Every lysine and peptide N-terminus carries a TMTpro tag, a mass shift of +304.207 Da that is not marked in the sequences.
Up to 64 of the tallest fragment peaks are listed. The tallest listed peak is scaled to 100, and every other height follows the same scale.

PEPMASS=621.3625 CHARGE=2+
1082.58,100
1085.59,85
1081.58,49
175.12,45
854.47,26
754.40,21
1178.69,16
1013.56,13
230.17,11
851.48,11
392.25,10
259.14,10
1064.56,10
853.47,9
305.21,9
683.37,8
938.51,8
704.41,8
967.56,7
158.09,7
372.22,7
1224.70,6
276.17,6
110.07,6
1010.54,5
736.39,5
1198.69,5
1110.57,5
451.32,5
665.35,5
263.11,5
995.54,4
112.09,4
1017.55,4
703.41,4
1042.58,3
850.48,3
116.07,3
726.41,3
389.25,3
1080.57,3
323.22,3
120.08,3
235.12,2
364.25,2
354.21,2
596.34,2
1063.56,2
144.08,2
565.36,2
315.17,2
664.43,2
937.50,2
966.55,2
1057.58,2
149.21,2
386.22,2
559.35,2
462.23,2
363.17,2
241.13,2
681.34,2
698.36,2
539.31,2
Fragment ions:
112.09 → immonium R-17
120.08 → immonium F
158.09 → y1-17
175.12 → y1
259.14 → y2-17
276.17 → y2
305.21 → tag ion
315.17 → internal-GSAV
363.17 → internal-FGSA
364.25 → a1
372.22 → y3-17
389.25 → y3
392.25 → b1
539.31 → b2
559.35 → y5
596.34 → b3
665.35 → b4-18
683.37 → b4
703.41 → y7
726.41 → a5
736.39 → b5-18
754.40 → b5
850.48 → y8
853.47 → b6
966.55 → b7
Peptide: SFGSAVLTR [confident]
PTMs: only the fixed ones | Mass error: +0.3 ppm | Backbone bonds with an ion: 8 of 8 | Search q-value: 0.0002 | Protein: Aquaporin-1 (Aqp1, Q02013) | Position in protein: 196-204

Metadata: The sample comes from Mus musculus. Recorded for this sample: strain: C57BL/6J; genotype: wild type; mixed in run: ages 6, 15, 24 and 30 months. The protease used was trypsin. Tandem mass spectra were obtained on Orbitrap Fusion Lumos.